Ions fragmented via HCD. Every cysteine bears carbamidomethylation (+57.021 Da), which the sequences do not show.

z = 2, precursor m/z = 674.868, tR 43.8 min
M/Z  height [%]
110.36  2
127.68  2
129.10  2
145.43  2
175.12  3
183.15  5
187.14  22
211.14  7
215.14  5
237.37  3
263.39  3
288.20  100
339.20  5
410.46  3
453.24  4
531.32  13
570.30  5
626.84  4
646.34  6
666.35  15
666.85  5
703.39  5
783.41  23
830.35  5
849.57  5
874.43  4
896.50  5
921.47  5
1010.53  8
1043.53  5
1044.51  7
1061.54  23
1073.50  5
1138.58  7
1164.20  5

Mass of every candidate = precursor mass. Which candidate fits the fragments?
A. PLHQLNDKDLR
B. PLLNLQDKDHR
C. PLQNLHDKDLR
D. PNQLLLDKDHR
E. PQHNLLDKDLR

It is C, PLQNLHDKDLR.

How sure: 0.99
Explained peaks:
* 175.12 = y1
* 183.15 = a2
* 211.14 = b2
* 288.20 = y2
* 339.20 = b3
* 453.24 = b4
* 531.32 = y4
* 646.34 = y5
* 666.35 = precursor-NH3 2+
* 703.39 = b6
* 783.41 = y6
* 896.50 = y7
* 1010.53 = y8
* 1043.53 = b9-H2O
* 1044.51 = b9-NH3
* 1061.54 = b9
* 1138.58 = y9